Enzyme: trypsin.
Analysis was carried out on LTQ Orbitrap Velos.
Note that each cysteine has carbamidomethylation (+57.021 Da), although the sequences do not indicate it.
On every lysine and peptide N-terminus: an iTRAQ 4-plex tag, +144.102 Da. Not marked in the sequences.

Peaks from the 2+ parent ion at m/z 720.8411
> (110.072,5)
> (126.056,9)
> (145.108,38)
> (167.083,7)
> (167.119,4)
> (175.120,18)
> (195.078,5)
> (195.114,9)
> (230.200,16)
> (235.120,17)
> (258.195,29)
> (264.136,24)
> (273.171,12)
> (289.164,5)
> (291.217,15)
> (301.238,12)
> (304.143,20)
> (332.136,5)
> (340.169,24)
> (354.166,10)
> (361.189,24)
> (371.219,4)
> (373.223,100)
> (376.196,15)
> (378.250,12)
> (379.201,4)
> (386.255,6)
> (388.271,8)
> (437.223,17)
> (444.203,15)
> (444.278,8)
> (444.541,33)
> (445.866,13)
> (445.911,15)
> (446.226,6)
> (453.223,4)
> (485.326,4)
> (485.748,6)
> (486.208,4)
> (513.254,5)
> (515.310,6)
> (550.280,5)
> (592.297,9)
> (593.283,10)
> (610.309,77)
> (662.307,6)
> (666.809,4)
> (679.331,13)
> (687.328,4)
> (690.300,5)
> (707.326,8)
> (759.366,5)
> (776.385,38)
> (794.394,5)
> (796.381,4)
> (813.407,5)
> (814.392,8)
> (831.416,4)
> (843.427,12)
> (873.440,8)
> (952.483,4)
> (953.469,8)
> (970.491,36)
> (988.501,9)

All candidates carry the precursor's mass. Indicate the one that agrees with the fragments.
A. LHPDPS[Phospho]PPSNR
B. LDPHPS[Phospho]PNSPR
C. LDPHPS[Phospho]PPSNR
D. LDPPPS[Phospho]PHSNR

Candidate D. How many b and y ions match? 4 for A, 4 for B, 6 for C and 8 for D.

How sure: almost certain
Annotated peaks: imm(H) (110.07); tag ion (145.11); internal-PP-CO (167.12); y1 (175.12); internal-PP (195.11); a1 (230.20); internal-PH (235.12); b1 (258.20); y2 (289.16); y6-H3PO4(2+) (340.17); b2 (373.22); y3 (376.20); y8-H3PO4(2+) (437.22); y9-H3PO4(2+) (485.75); y8(2+) (486.21); y4 (513.25); y5-H2O (592.30); y5-NH3 (593.28); y5 (610.31); y6-H3PO4 (679.33); y7-H3PO4 (776.39); y8-H3PO4 (873.44); y9-H3PO4 (970.49)